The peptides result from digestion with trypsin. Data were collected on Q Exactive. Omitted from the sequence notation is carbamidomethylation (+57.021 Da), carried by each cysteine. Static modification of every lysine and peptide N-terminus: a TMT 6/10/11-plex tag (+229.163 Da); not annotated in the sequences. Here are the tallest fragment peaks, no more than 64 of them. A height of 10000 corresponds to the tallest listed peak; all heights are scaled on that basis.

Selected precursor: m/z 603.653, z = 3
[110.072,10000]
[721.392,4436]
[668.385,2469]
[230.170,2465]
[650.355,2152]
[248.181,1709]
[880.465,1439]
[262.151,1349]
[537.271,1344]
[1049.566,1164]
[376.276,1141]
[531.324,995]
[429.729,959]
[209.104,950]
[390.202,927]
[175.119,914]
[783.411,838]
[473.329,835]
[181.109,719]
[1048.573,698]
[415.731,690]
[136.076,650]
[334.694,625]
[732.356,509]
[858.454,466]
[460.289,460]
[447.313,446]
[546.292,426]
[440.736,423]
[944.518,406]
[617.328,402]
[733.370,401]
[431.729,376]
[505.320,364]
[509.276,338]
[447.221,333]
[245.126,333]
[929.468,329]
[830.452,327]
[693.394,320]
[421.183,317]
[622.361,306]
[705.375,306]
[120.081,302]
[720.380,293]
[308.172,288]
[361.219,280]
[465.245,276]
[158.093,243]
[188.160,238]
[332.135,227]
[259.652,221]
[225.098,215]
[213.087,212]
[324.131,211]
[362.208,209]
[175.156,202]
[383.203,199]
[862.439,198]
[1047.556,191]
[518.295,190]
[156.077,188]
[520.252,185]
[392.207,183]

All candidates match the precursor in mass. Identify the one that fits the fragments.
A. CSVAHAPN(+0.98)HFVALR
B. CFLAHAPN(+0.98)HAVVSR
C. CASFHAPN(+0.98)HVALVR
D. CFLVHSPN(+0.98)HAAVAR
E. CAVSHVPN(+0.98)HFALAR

B, sequence CFLAHAPN(+0.98)HAVVSR.

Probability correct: 0.99
Annotated peaks:
- immonium H, 110.072
- immonium F, 120.081
- y1-NH3, 158.093
- y1, 175.119
- AH-CO internal, 181.109
- AH internal, 209.104
- PN(+0.98) internal, 213.087
- cleaved tag, 230.170
- y2-NH3, 245.126
- y2, 262.151
- HAV internal, 308.172
- N(+0.98)HA internal, 324.131
- y6^2, 334.694
- y3, 361.219
- a1, 362.208
- y7-H2O^2, 383.203
- b1, 390.202
- y7^2, 392.207
- HAPN(+0.98) internal, 421.183
- b5^2, 429.729
- y8-H2O^2, 431.729
- y8^2, 440.736
- y4, 460.289
- b6^2, 465.245
- a2, 509.276
- PN(+0.98)HAV internal, 520.252
- y5, 531.324
- b2, 537.271
- a3, 622.361
- b3, 650.355
- y6, 668.385
- a4, 693.394
- b4, 721.392
- y7, 783.411
- a5, 830.452
- b5, 858.454
- y8, 880.465